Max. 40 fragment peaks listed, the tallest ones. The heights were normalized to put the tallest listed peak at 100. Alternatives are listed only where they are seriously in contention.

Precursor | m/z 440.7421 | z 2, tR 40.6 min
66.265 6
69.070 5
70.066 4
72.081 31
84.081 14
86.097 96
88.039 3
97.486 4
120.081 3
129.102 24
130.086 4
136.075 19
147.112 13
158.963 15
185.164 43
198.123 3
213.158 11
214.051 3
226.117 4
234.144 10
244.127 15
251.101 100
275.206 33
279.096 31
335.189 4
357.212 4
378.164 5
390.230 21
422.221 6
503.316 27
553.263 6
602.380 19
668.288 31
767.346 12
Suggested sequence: YDVVKEK
Match confidence: 0.70
Other candidates: -
Observed mass: 879.470 Da
Peak annotations: 147.112 is y1+ | 503.316 is y4+ | 602.380 is y5+ | 279.096 is b2+ | 378.164 is b3+ | 129.102 is y1-H2O+ | 130.086 is y1-NH3+ | 251.101 is a2+ | 357.212 is internal VKE | 72.081 is immonium V | 84.081 is immonium K-NH3 | 88.039 is immonium D | 136.075 is immonium Y

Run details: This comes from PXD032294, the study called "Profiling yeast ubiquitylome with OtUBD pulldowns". The specimen is from Saccharomyces cerevisiae. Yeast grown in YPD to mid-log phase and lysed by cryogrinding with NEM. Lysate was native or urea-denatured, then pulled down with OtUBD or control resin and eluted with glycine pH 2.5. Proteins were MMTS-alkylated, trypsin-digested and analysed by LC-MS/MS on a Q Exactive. The sample: material: whole cell lysate, affinity pulldown eluate; medium: YPD; time: mid-exponential phase. Digested with trypsin. Source instrument: Q Exactive.